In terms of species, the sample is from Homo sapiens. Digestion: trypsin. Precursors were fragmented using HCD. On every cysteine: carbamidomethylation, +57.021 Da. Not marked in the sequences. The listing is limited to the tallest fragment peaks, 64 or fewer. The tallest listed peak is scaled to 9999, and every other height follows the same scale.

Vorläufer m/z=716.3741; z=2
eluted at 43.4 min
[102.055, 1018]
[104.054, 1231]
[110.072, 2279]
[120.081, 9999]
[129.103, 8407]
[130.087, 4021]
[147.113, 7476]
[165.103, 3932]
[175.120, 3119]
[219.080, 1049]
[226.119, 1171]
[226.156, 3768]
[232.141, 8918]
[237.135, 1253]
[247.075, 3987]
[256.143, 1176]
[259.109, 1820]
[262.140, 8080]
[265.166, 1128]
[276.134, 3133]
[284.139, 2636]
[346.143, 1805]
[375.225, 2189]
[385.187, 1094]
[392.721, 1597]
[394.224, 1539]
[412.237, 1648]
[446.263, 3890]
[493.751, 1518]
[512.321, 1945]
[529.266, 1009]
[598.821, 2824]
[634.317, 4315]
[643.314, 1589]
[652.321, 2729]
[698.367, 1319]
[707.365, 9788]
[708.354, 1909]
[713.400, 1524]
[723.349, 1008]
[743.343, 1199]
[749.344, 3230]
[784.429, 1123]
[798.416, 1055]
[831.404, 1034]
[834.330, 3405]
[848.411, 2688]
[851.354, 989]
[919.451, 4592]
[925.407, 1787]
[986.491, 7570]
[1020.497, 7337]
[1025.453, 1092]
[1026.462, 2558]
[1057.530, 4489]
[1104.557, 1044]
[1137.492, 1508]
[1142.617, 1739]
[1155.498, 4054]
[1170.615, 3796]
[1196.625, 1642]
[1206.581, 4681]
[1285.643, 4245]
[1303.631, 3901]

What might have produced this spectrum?
  RELISNASDALDK (99%)

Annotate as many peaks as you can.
{"imm E": 102.055, "y1-H2O": 129.103, "y1-NH3": 130.087, "y1": 147.113, "y2": 262.140, "y3": 375.225, "b7^2+": 392.721, "y4": 446.263, "b9^2+": 493.751, "b4": 512.321, "b10^2+": 529.266, "b12-H2O^2+": 634.317, "p-H2O^2+": 707.365, "b6": 713.400, "b7": 784.429, "b9": 986.491, "b10": 1057.530, "a11": 1142.617, "b11": 1170.615, "b12": 1285.643}